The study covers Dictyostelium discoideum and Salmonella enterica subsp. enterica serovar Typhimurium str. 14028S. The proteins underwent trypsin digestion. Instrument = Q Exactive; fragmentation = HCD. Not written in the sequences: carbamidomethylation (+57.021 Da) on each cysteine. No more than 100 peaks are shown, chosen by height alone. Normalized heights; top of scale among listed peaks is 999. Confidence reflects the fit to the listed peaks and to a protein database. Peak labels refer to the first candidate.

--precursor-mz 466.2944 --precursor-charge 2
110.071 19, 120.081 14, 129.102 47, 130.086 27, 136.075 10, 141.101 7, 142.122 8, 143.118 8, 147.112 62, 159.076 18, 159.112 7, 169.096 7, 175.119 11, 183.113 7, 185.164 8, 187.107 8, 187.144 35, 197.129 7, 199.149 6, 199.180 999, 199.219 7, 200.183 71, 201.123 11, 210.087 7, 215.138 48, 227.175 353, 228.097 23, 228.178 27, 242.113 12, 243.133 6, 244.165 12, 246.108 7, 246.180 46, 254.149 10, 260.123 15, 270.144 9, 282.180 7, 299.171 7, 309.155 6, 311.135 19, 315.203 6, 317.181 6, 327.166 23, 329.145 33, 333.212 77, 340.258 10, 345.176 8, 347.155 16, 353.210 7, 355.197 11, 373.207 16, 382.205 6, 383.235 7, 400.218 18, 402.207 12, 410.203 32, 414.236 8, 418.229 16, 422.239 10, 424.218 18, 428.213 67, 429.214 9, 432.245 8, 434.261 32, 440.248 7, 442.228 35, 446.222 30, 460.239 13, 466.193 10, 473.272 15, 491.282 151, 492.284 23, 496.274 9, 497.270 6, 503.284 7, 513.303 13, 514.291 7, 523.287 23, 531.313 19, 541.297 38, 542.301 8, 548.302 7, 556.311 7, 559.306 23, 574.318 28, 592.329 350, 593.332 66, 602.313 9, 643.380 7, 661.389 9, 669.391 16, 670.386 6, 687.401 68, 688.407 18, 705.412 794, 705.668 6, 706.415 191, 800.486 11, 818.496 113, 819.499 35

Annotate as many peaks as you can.
y(1) 147.112, y(2) 246.180, y(3) 333.212, y(4) 434.261, y(5) 491.282, y(6) 592.329, y(7) 705.412, y(7) 2+ 353.210, y(8) 818.496, b(2) 227.175, b(3) 340.258, y(1)-H2O 129.102, y(1)-NH3 130.086, y(3)-H2O 315.203, y(5)-H2O 473.272, y(6)-H2O 574.318, y(7)-H2O 687.401, y(8)-H2O 800.486, a(2) 199.180, internal-TG 159.076, internal-SV-CO 159.112, internal-SV-H2O 169.096, internal-SV 187.107, internal-IT-CO 187.144, internal-IT-H2O 197.129, internal-IT 215.138, internal-GTS-H2O 228.097, internal-TGT-H2O 242.113, internal-GTS 246.108, internal-TGT 260.123, internal-GTSV 345.176, internal-TGTS 347.155, internal-ITGT 373.207, a(2) isotope 200.183, b(2) isotope 228.178, y(5) isotope 492.284, y(6) isotope 593.332, y(7)-H2O isotope 688.407, y(7) isotope 706.415, y(8) isotope 819.499

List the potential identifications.
IIITGTSVK
Confidence: high

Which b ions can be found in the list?
b2 and b3.

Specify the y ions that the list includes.
y1, y2, y3, y4, y5, y6, y7 and y8.